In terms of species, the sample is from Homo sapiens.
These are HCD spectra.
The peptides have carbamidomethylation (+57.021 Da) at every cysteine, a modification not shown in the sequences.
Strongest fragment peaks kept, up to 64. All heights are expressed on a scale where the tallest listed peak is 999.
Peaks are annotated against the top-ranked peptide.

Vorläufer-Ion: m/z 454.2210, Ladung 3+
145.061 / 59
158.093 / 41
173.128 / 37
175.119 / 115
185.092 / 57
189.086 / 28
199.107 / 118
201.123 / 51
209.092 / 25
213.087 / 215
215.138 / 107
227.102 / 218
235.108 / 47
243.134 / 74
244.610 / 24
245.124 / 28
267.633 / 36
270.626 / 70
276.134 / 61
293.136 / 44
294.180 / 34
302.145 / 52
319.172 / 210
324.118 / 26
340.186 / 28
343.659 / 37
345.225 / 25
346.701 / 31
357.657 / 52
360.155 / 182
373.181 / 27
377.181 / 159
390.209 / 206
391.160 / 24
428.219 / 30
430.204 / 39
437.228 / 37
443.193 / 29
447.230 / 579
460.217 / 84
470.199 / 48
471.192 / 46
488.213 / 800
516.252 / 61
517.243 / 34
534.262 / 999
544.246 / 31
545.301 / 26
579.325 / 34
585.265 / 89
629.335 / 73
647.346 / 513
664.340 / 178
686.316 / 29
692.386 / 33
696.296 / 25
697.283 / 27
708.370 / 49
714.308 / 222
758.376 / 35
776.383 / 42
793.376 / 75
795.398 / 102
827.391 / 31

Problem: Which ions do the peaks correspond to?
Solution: y1 = 175.119, y3 = 319.172, y4 = 390.209, y5 = 447.230, y6 = 534.262, y6^2+ = 267.633, y7 = 647.346, y8 = 776.383, y9^2+ = 437.228, b2 = 213.087, b3 = 360.155, b4 = 488.213, b5 = 585.265, b6 = 714.308, b7 = 827.391, y1-NH3 = 158.093, y2-NH3 = 245.124, y3-NH3 = 302.145, y4-NH3 = 373.181, y5-NH3 = 430.204, y6-H2O = 516.252, y7-H2O = 629.335, y8-H2O = 758.376, y9-H2O^2+ = 428.219, b4-H2O = 470.199, b4-NH3 = 471.192, b6-H2O = 696.296, b6-NH3 = 697.283, a2 = 185.092, a4 = 460.217, a6 = 686.316, int(SG) = 145.061, int(LS-CO) = 173.128, int(PE-CO) = 199.107, int(LS) = 201.123, int(PE-H2O) = 209.092, int(EL-CO) = 215.138, int(PE) = 227.102, int(EL) = 243.134, int(FQ) = 276.134, int(PEL) = 340.186, int(DFQ) = 391.160

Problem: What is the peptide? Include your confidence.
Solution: PDFQPELSGAGSR - 99%

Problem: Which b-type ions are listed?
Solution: b2, b3, b4, b5, b6 and b7.

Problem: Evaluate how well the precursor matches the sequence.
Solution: Calculation gives m/z 454.2212, hence an error of -0.5 ppm.